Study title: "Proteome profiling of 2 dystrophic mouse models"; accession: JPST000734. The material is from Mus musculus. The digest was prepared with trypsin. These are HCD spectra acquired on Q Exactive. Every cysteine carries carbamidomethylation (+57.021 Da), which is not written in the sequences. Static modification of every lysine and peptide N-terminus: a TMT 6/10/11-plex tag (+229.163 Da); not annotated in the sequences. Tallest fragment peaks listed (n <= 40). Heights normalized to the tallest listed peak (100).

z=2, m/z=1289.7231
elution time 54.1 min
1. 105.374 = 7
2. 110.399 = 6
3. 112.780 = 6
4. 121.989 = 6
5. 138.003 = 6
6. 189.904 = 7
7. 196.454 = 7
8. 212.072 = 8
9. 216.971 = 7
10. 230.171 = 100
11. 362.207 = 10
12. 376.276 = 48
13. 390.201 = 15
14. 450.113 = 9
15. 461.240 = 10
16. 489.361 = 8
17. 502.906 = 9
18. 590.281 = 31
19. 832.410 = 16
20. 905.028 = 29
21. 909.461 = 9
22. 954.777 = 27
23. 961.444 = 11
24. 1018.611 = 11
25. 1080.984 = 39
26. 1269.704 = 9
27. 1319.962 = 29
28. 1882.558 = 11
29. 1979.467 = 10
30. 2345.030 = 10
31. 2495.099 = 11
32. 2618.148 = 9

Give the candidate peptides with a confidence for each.
- CAELEEELKTVTNNLK (very strong, 99%)

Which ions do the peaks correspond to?
ion	m/z
intact tag	230.171
a1	362.207
y1	376.276
b1	390.201
b2	461.240
y2	489.361
b3	590.281
b5	832.410
b6	961.444
y7	1018.611

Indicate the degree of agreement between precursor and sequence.
Error +0.9 ppm vs. calculated m/z 1289.7219.

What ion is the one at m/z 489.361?
m/z 489.361, ion y2, the last 2 residues (LK), charge 1+.